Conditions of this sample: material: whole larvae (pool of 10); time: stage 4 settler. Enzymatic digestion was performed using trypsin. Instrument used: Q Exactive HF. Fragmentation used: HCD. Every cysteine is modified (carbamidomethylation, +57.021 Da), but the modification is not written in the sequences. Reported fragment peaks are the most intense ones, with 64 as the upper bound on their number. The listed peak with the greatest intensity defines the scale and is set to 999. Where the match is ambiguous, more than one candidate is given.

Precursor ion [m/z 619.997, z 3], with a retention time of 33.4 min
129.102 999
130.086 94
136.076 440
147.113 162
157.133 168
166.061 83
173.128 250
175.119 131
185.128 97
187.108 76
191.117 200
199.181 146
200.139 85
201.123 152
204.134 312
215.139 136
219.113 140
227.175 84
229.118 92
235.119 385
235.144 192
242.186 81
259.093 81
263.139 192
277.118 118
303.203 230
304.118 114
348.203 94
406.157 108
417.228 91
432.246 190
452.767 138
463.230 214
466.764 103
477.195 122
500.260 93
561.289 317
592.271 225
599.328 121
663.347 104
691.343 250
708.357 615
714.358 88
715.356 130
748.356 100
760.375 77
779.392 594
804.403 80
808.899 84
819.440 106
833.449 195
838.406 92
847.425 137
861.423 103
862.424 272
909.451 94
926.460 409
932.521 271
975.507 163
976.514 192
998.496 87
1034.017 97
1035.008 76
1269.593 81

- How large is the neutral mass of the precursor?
  That works out to 1856.969 Da: (m/z − 1.00728) × 3.

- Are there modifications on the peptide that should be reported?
  No, none to report.

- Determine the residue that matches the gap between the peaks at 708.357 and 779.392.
  Gap of 71.035 observed, consistent with residue mass 71.037 for alanine (A).

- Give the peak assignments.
  y1-H2O 129.102
y1-NH3 130.086
y1 147.113
y2-NH3 187.108
y2 204.134
b2 242.186
y3 303.203
int. PHI 348.203
b7 2+ 417.228
y4 432.246
int. PHID 463.230
b8 2+ 466.764
int. AFEE 477.195
y5 561.289
int. PHIDE 592.271
int. PHIDEV 691.343
y6 708.357
y13 2+ 760.375
y7 779.392
y14 2+ 808.899
b7 833.449
b15-H2O 2+ 847.425
y8 926.460
b8 932.521
y11 1269.593

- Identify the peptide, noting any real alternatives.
  IKPHIDEVFAFEEVGK (prob. 99%)

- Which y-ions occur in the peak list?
  y1, y2, y3, y4, y5, y6, y7, y8, y11, y13 and y14.